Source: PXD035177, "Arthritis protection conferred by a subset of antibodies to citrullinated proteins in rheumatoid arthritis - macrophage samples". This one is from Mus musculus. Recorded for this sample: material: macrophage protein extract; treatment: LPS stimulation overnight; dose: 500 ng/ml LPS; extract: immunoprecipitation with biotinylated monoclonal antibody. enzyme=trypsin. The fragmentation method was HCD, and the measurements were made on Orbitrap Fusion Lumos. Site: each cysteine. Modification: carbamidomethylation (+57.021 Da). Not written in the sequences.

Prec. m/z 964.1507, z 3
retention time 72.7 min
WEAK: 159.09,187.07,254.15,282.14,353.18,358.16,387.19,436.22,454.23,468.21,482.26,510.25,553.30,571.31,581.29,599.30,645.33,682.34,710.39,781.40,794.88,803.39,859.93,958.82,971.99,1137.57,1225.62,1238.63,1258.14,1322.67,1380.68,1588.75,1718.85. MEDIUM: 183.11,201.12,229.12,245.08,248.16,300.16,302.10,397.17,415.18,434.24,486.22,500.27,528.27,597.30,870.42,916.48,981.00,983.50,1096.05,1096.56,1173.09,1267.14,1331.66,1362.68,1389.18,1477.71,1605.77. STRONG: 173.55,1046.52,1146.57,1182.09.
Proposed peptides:
* LDEGLATVMELLQDHELLCIYWTK | 99%
Modified residues: only the fixed ones | Theoretical neutral mass: 2889.4293 Da | Mass error: +0.4 ppm | Intensity explained: 85% | Cleavages seen: 21 of 23 | Protein match: 2'-5'-oligoadenylate synthase-like protein 1 (Oasl1, Q8VI94) | Position in protein: 252-275 | Protein's organism: Mus musculus | Neutral mass: 2889.430 Da | Order not shown by the fragments: E16-L17, T23-K24
Interpreted peaks: 1182.09 [y19 2+], 1146.57 [y18 2+], 1046.52 [y16 2+], 1096.56 [y17 2+ isotope], 229.12 [b2], 415.18 [b4], 302.10 [int. DEG], 1267.14 [y21 2+], 434.24 [y3], 1096.05 [y17 2+], 500.27 [a5], 597.30 [y4], 201.12 [a2], 870.42 [y6], 248.16 [y2], 981.00 [y15 2+], 1477.71 [y11], 1605.77 [y12], 528.27 [b5], 1331.66 [y22 2+], 1362.68 [y10], 1173.09 [y19-H2O 2+], 983.50 [y7], 300.16 [int. EGL], 1389.18 [y23 2+], 397.17 [b4-H2O], 916.48 [y14 2+], 245.08 [int. DE], 159.09 [imm W], 1238.63 [y20 2+], 859.93 [y13 2+], 1718.85 [y13], 358.16 [b3], 682.34 [b7-H2O], 1225.62 [y9], 710.39 [y5], 387.19 [a4], 571.31 [a6], 599.30 [b6], 187.07 [int. EG], 971.99 [y15-H2O 2+], 1322.67 [y22-H2O 2+], 282.14 [int. EGL-H2O], 781.40 [b8-H2O], 1588.75 [y12-NH3], 581.29 [b6-H2O], 1137.57 [y18-H2O 2+], 803.39 [y12 2+], 1258.14 [y21-H2O 2+], 794.88 [y12-NH3 2+], 510.25 [b5-H2O]